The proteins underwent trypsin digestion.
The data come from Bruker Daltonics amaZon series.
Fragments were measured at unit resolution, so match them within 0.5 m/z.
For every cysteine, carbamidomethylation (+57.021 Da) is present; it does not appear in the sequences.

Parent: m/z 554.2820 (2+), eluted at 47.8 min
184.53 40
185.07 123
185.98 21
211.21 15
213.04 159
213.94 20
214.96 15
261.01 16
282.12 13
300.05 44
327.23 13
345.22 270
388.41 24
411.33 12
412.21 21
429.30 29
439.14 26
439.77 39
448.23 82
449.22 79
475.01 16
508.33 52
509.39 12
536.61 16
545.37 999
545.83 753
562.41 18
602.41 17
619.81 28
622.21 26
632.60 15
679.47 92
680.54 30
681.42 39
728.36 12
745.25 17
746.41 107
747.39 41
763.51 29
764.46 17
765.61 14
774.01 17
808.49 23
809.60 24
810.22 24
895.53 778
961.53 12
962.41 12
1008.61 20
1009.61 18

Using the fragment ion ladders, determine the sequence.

The 2+ precursor ion, m/z 554.2820, has neutral mass 1106.549 Da.

y-ion series, C-terminus onward, starting at 19.018 (water plus a proton):
y(n) 345.22: +326.20 = a mass that would fit Y + Y
y(n) 508.33: +163.11 = Y
y(n) 622.21: +113.88 = N
y(n) 679.47: +57.26 = G
y(n) 808.49: +129.02 = E
y(n) 895.53: +87.04 = S
y(n) 1008.61: +113.08 = L/I
Gap from the last y ion to MH+: 98.95 = V

b-ion series, N-terminus onward, starting at 1.007 (a proton):
b2 213.04: +212.03 = possibly D + P, or L/I + V
b3 300.05: +87.01 = S
b4 429.30: +129.25 = E
b(n) 763.51: +334.21 = a stretch of undetermined residues
Spacing between the final b ion and MH+ minus water: 326.04 = a mass that would fit Y + Y

The steps fix VLSEGNY[gap 326.20], where a mass stands for residues that they leave open. L = Leu or Ile.

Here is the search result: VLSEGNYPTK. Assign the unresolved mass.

PTK weighs 326.195, for the gap of 326.20.
Its calculated mass is 1106.561 Da, and the precursor gives 1106.549.

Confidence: very high, 99%
Annotation:
* 345.22 = y3
* 508.33 = y4
* 622.21 = y5
* 679.47 = y6
* 808.49 = y7
* 895.53 = y8
* 448.23 = y8++
* 1008.61 = y9
* 213.04 = b2
* 300.05 = b3
* 429.30 = b4
* 763.51 = b7
* 412.21 = b4-NH3
* 746.41 = b7-NH3
* 185.07 = a2
* 545.37 = precursor-H2O++
* 509.39 = y4 M+1
* 680.54 = y6 M+1
* 747.39 = b7-NH3 M+1
* 764.46 = b7 M+1